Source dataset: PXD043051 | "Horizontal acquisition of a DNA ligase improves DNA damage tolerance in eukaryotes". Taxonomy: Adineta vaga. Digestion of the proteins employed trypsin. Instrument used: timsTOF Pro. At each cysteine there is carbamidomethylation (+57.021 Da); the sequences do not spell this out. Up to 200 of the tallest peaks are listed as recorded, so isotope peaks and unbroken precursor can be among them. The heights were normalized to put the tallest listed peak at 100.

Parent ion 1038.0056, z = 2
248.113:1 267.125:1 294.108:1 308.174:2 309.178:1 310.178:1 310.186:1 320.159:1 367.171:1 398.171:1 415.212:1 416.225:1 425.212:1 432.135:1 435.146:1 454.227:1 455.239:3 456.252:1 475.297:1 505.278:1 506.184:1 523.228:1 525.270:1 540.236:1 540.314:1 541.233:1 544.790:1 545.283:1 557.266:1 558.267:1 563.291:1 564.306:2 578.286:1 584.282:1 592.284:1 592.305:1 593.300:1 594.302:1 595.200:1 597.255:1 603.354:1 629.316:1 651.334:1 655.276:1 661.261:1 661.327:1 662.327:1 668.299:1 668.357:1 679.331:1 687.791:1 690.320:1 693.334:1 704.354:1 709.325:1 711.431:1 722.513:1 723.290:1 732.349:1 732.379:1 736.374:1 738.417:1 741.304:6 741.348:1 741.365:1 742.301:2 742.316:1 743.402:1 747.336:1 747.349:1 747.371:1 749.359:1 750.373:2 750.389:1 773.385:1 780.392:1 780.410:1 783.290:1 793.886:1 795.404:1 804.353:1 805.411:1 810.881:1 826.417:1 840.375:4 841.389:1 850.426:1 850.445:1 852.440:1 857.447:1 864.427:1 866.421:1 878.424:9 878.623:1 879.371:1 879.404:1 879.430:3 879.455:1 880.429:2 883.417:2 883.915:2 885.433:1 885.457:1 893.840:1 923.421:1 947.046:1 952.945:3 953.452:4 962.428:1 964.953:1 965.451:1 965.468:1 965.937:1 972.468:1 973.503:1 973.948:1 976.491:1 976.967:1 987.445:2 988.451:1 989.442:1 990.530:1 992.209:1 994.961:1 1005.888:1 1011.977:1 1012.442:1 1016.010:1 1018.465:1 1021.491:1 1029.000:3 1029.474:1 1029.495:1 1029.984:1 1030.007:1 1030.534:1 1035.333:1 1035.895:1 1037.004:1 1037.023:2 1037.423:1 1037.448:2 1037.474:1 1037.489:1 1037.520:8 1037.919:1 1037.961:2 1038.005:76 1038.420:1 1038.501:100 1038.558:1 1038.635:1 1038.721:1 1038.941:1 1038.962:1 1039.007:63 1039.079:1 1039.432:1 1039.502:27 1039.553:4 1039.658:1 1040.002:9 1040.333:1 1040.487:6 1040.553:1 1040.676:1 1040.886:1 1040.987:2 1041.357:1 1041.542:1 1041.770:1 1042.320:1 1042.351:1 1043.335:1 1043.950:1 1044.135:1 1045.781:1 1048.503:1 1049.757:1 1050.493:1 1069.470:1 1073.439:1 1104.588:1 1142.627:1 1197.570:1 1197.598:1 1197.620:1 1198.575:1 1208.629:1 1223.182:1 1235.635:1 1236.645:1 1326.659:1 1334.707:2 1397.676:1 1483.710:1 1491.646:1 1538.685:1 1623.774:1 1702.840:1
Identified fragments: y2 310.18, y3 425.21, y4 540.24, y5 597.26, y7 741.30, y8 840.38, y9 987.45, y11 1197.57, y14 1483.71, y15++ 810.88, y17++ 952.95, b3 308.17, b4 455.24, b5 592.31, b6 679.33, b7 750.37, b8 878.42, b10++ 544.79, b11 1235.64, b12 1334.71, b17++ 883.42, b18++ 964.95, y7-H2O 723.29, y13-NH3++ 690.32, b6-H2O 661.33, b7-H2O 732.35, a5 564.31, a6 651.33, precursor-H2O++ 1029.00, precursor-NH3++ 1029.47, precursor++ 1038.01, b3 iso1 309.18, b17++ iso1 883.92, y17++ iso1 953.45, b18++ iso1 965.45, y9 iso1 988.45, precursor-H2O++ iso1 1029.50, precursor-NH3++ iso1 1029.98, precursor++ iso1 1038.50, b11 iso1 1236.65
Leading candidate: GIHFHSAQPLFVSGGDDYK 99%
Modified residues: none; Chemical formula: C95H135N25O28; Calculated monoisotopic mass: 2073.9908 Da; Error: +2.8 ppm; Intensity explained: 51%; Residues whose order the peaks leave open: G1-I2, P9-L10, S13-G14